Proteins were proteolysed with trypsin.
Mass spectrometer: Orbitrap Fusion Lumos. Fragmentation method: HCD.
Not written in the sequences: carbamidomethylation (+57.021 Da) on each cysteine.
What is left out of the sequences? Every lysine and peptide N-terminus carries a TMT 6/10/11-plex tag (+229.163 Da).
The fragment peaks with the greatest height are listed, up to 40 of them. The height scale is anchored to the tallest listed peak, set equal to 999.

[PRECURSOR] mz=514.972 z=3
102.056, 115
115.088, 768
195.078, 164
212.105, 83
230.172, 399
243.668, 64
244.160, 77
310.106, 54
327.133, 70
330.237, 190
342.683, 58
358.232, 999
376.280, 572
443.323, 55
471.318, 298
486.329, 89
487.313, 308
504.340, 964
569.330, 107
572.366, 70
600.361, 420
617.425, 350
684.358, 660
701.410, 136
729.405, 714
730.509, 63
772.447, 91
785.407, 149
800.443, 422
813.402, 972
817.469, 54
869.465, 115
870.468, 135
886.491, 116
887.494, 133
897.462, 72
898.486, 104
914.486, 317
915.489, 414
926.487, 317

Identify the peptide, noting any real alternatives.
QPNDELIQK (0.99)

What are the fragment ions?
358.232 (b1), 813.402 (b5), 504.340 (y2), 684.358 (b4), 376.280 (y1), 230.172 (intact tag), 617.425 (y3), 926.487 (b6), 487.313 (y2-17), 330.237 (a1), 785.407 (a5), 102.056 (E immonium), 569.330 (b3), 486.329 (y2-18), 212.105 (PN internal), 244.160 (y2-17^2), 327.133 (PND internal), 730.509 (y4)